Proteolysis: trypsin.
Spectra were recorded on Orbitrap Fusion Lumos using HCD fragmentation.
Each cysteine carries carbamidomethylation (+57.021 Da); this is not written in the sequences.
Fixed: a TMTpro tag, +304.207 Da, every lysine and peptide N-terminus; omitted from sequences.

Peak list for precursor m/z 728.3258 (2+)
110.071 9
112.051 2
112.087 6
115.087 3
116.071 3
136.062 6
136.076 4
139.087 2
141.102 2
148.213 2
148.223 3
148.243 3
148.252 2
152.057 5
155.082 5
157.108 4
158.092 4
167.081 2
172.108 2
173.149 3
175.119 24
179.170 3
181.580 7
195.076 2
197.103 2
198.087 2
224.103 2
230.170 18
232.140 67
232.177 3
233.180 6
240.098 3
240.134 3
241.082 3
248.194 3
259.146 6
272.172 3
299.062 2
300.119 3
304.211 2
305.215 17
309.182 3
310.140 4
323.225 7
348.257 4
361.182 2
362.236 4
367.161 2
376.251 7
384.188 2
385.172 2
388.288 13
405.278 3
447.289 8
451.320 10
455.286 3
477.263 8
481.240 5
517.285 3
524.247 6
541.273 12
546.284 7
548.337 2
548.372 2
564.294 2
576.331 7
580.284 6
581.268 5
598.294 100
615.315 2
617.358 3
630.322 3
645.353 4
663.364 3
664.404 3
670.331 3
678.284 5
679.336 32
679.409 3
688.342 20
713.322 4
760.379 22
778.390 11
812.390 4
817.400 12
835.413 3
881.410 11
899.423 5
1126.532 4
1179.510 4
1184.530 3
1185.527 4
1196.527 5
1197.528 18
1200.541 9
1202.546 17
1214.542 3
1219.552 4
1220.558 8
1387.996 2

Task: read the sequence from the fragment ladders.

In neutral form, the 2+ precursor at m/z 728.3258 has a mass of 1454.637 Da.

y-ion ladder, read starting at the C-terminus, from H2O plus a proton (19.018):
y1 175.119: +156.101 = R
y2 232.140: +57.021 = G
y 541.273: +309.133 = a gap of unknown composition
y 598.294: +57.021 = G
y 713.322: +115.028 = D
y 812.390: +99.068 = V
Beyond the last y ion, up to the whole peptide (MH+): 643.25 = a gap of unknown composition

b series, reading in from the N-terminus, initial value a proton (1.007):
b1 362.236: +361.229 = G with the terminal +304.21
b2 477.263: +115.027 = D

From b 477.263, y 812.390 and the neutral mass: 167.00 = S(+79.97)

These singly charged ions give only part of the sequence: GDS[Phospho]VDG<309.133>GR.

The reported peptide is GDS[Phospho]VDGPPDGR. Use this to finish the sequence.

309.133 Da is PPD, whose residues add up to 309.132.
Calculated mass 1454.636 Da; observed 1454.637 Da.

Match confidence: 99%
Fragment assignments:
- 112.09: imm. R-NH3
- 155.08: int GP
- 157.11: y1-H2O
- 158.09: y1-NH3
- 175.12: y1
- 232.14: y2
- 305.22: tag ion
- 310.14: int PPD
- 362.24: b1
- 367.16: int DGPP
- 477.26: b2
- 524.25: y5-NH3
- 541.27: y5
- 546.28: b3-H3PO4
- 580.28: y6-H2O
- 581.27: y6-NH3
- 598.29: y6
- 645.35: b4-H3PO4
- 679.34: precursor-H3PO4 2+
- 713.32: y7
- 760.38: b5-H3PO4
- 812.39: y8
- 817.40: b6-H3PO4
- 881.41: y9-H3PO4
- 1126.53: b9-H3PO4